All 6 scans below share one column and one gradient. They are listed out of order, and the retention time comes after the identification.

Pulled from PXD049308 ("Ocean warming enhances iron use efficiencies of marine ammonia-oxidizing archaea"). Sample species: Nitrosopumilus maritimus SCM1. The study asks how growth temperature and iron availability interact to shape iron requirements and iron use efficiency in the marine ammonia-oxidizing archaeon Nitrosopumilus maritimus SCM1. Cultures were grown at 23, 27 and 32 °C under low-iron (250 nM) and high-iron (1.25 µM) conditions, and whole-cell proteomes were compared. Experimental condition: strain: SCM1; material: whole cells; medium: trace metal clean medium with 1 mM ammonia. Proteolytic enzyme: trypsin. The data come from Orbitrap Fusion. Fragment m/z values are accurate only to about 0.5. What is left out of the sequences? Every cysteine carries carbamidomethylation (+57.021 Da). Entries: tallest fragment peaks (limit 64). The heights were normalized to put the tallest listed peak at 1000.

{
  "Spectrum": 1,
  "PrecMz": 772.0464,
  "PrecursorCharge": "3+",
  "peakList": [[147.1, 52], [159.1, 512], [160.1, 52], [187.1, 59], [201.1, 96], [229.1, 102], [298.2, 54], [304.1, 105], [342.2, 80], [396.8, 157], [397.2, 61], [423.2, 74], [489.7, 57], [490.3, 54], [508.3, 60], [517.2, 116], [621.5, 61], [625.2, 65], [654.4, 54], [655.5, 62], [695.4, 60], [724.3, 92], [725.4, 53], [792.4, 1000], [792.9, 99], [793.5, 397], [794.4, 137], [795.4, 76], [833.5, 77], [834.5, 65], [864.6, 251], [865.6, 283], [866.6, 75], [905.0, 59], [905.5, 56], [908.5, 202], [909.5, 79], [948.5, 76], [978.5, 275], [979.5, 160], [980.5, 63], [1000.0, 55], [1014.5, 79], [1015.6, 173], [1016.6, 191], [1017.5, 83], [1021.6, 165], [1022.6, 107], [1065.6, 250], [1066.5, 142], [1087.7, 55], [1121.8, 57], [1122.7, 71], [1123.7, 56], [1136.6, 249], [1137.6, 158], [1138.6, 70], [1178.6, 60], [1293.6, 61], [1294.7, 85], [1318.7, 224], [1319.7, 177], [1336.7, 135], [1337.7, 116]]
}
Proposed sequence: GMDPSHVALIDISWPNSAFEK
ID confidence: 0.99
Ion assignments:
147.1	y1 +K
423.2	y3 +FE
695.4	y6 +NSA
792.4	y7 +P
396.8	y7++
978.5	y8 +W
489.7	y8++
1065.6	y9 +S
1178.6	y10 +I
1293.6	y11 +D
304.1	b3 +GMD
201.1	b4++ +P
625.2	b6 +SH
724.3	b7 +V
908.5	b9 +AL
1021.6	b10 +I
1136.6	b11 +D
1336.7	b13 +IS
905.0	y16-H2O++
1318.7	b13-H2O
159.1	immonium W
725.4	b7 isotope
909.5	b9 isotope
979.5	y8 isotope
1022.6	b10 isotope
1066.5	y9 isotope
1137.6	b11 isotope
1319.7	b13-H2O isotope
1337.7	b13 isotope
Elution time: 44.8 minutes

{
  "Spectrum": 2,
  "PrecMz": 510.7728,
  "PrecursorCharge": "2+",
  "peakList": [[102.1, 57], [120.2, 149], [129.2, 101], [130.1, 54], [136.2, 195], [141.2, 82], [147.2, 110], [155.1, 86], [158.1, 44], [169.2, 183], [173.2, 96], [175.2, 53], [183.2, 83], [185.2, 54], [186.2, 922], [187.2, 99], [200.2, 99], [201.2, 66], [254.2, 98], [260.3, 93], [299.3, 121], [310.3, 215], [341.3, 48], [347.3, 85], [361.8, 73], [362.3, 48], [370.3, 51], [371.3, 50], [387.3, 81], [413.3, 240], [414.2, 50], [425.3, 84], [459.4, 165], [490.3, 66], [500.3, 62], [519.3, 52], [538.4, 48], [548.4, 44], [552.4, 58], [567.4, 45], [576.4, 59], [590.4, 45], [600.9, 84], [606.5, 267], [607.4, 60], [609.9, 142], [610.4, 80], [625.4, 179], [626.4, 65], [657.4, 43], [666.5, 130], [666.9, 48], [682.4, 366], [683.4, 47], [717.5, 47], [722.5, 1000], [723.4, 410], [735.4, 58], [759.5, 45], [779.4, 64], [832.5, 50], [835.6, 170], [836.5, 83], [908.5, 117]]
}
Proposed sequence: ANLPSLDYK
ID confidence: 0.99
Ion assignments:
147.2	y1 +K
310.3	y2 +Y
425.3	y3 +D
538.4	y4 +L
625.4	y5 +S
722.5	y6 +P
361.8	y6++
835.6	y7 +L
186.2	b2 +AN
299.3	b3 +L
129.2	y1-H2O
169.2	b2-NH3
158.1	a2
136.2	immonium Y
626.4	y5 isotope
723.4	y6 isotope
836.5	y7 isotope
Elution time: 20.3 minutes

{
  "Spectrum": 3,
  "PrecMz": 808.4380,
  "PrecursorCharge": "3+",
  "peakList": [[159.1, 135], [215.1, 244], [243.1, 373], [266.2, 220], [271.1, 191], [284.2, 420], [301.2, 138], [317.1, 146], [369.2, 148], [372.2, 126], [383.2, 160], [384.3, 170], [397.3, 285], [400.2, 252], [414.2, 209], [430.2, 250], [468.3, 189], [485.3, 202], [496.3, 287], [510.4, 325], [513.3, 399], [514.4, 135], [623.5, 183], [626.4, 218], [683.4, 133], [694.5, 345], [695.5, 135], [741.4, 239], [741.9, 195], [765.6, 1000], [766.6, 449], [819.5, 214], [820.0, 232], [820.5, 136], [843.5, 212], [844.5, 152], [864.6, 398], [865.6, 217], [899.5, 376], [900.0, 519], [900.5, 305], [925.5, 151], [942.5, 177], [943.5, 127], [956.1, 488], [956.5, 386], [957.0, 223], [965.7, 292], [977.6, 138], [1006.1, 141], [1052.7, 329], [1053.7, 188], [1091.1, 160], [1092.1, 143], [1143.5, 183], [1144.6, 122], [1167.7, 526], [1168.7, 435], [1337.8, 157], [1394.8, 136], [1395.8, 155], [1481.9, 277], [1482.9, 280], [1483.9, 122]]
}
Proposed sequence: IEGNVLCGVSGGIDSTVAALLIHK
ID confidence: 0.99
Ion assignments:
284.2	y2 +HK
397.3	y3 +I
510.4	y4 +L
623.5	y5 +L
694.5	y6 +A
765.6	y7 +A
383.2	y7++
864.6	y8 +V
965.7	y9 +T
1052.7	y10 +S
1167.7	y11 +D
1337.8	y13 +GI
1394.8	y14 +G
1481.9	y15 +S
741.4	y15++
819.5	y17++ +GV
899.5	y18++ +C
956.1	y19++ +L
1091.1	y22++ +GNV
243.1	b2 +IE
414.2	b4 +GN
513.3	b5 +V
626.4	b6 +L
843.5	b8 +CG
942.5	b9 +V
1143.5	b12 +SGG
266.2	y2-H2O
496.3	b5-NH3
925.5	b9-NH3
215.1	a2
485.3	a5
514.4	b5 isotope
695.5	y6 isotope
766.6	y7 isotope
943.5	b9 isotope
1053.7	y10 isotope
1144.6	b12 isotope
1168.7	y11 isotope
1482.9	y15 isotope
Elution time: 54.8 minutes

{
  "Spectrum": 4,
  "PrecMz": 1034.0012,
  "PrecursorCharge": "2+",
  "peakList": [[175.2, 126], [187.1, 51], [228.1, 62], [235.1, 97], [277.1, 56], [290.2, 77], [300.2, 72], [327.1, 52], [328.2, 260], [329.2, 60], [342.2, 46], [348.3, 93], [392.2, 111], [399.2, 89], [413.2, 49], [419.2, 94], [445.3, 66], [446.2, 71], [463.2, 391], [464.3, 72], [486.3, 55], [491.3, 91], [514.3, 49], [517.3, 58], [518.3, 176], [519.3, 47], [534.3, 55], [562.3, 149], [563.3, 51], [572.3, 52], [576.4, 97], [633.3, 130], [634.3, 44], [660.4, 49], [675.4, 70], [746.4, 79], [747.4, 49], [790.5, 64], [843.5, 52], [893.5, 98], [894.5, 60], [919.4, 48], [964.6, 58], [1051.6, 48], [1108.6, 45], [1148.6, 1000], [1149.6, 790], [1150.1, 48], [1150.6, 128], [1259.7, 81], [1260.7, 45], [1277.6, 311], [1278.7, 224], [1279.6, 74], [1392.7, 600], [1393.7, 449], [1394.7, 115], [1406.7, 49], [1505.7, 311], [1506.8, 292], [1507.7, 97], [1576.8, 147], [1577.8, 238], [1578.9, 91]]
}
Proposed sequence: VDLYALDEPSAFLDVEDR
ID confidence: 0.99
Ion assignments:
175.2	y1 +R
290.2	y2 +D
419.2	y3 +E
518.3	y4 +V
633.3	y5 +D
746.4	y6 +L
893.5	y7 +F
964.6	y8 +A
1051.6	y9 +S
1148.6	y10 +P
1277.6	y11 +E
1392.7	y12 +D
1505.7	y13 +L
1576.8	y14 +A
328.2	b3 +VDL
491.3	b4 +Y
562.3	b5 +A
675.4	b6 +L
790.5	b7 +D
919.4	b8 +E
517.3	y9-H2O++
1259.7	y11-H2O
187.1	a2
300.2	a3
463.2	a4
534.3	a5
1406.7	a13
519.3	y4 isotope
563.3	b5 isotope
634.3	y5 isotope
747.4	y6 isotope
894.5	y7 isotope
1149.6	y10 isotope
1278.7	y11 isotope
1393.7	y12 isotope
1506.8	y13 isotope
Elution time: 46.9 minutes

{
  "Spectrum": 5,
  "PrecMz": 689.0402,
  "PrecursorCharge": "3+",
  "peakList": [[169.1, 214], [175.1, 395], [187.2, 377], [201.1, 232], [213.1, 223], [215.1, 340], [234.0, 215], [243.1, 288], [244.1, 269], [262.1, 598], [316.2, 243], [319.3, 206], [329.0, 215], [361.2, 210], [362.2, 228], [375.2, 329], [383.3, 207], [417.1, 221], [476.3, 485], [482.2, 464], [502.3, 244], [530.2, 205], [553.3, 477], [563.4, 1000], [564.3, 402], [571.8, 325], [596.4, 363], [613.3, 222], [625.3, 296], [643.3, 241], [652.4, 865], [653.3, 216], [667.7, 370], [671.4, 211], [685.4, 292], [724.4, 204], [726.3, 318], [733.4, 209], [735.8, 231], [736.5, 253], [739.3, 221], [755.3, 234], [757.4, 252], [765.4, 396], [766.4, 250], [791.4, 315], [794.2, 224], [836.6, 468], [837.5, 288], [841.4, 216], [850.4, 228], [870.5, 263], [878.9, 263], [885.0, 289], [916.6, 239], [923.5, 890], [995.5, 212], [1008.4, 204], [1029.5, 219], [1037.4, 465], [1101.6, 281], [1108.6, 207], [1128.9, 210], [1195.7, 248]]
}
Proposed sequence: LTDSILNLSNASAIVAGFMK
ID confidence: 0.99
Ion assignments:
213.1	y3++ +FMK
482.2	y4 +G
553.3	y5 +A
652.4	y6 +V
765.4	y7 +I
383.3	y7++
836.6	y8 +A
923.5	y9 +S
1108.6	y11 +NA
1195.7	y12 +S
215.1	b2 +LT
417.1	b4 +DS
530.2	b5 +I
643.3	b6 +L
757.4	b7 +N
870.5	b8 +L
571.8	b11++ +SNA
625.3	b6-H2O
739.3	b7-H2O
187.2	a2
502.3	a5
653.3	y6 isotope
766.4	y7 isotope
837.5	y8 isotope
Elution time: 59.9 minutes

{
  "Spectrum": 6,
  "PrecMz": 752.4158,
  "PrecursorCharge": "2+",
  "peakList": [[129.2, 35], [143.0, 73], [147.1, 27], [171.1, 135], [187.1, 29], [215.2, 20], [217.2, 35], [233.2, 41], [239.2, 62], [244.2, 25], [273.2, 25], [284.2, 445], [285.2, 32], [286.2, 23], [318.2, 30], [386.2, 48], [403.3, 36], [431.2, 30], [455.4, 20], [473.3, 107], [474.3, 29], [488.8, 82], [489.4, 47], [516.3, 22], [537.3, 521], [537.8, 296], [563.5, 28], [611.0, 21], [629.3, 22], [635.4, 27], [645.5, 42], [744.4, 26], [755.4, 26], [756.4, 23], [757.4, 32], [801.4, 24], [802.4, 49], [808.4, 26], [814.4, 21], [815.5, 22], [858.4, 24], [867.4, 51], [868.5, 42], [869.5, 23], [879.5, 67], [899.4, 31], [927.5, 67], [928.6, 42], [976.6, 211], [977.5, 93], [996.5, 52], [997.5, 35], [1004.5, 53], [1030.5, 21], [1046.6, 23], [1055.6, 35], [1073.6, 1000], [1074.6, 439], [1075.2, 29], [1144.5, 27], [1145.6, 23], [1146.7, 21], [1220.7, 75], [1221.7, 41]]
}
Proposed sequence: GILFPPAYEAQGIK
ID confidence: 0.99
Ion assignments:
147.1	y1 +K
516.3	y5
645.5	y6 +E
808.4	y7 +Y
879.5	y8 +A
976.6	y9 +P
488.8	y9++
1073.6	y10 +P
537.3	y10++
1220.7	y11 +F
611.0	y11++
171.1	b2 +GI
284.2	b3 +L
129.2	y1-H2O
1055.6	y10-H2O
403.3	a4
977.5	y9 isotope
1074.6	y10 isotope
1221.7	y11 isotope
Elution time: 34.9 minutes